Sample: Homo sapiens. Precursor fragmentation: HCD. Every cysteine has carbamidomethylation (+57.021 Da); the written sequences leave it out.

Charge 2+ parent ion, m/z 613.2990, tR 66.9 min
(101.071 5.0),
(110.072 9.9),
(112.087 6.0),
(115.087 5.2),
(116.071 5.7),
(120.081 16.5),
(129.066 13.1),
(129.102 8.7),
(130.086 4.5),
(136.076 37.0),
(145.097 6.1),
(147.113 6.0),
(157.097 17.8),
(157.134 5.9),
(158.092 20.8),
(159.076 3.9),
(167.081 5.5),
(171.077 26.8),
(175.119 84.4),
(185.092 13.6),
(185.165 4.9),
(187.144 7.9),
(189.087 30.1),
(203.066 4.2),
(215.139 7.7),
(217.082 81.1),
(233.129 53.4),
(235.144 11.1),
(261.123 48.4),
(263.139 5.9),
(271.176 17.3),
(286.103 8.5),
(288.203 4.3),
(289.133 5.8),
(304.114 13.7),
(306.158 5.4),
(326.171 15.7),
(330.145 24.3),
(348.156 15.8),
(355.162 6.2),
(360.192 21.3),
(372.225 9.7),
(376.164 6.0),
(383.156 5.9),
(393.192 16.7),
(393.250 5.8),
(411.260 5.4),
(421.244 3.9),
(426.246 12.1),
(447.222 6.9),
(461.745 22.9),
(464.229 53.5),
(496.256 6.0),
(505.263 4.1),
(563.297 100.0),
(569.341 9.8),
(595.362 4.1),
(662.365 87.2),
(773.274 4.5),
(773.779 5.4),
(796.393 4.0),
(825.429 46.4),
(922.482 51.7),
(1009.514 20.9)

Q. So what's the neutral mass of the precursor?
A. Taking the proton mass 1.00728 off the m/z and then multiplying by 2 gives 1224.583 Da.

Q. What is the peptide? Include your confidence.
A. TDSPYVVASMR
Match probability: 0.99
Other candidates: none close

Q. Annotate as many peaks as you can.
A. y1 at 175.12, y2 at 306.16, y3 at 393.19, y4 at 464.23, y5 at 563.30, y6 at 662.37, y7 at 825.43, y8 at 922.48, y8^2 at 461.75, y9 at 1009.51, y9^2 at 505.26, b2 at 217.08, b3 at 304.11, y1-NH3 at 158.09, y2-NH3 at 289.13, y3-NH3 at 376.16, y9-H2O^2 at 496.26, b3-H2O at 286.10, b4-H2O at 383.16, a2 at 189.09, internal SP-CO at 157.10, internal AS at 159.08, internal SP-H2O at 167.08, internal SP at 185.09, internal DS at 203.07, internal PY-CO at 233.13, internal YV-CO at 235.14, internal PY at 261.12, internal YV at 263.14, internal SPY-H2O at 330.15, internal SPY at 348.16, internal PYV at 360.19, internal SPYV at 447.22, R-NH3 immonium at 112.09, Y immonium at 136.08

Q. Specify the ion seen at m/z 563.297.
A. It is y5 at m/z 563.297: the last 5 residues (VASMR), charge 1+.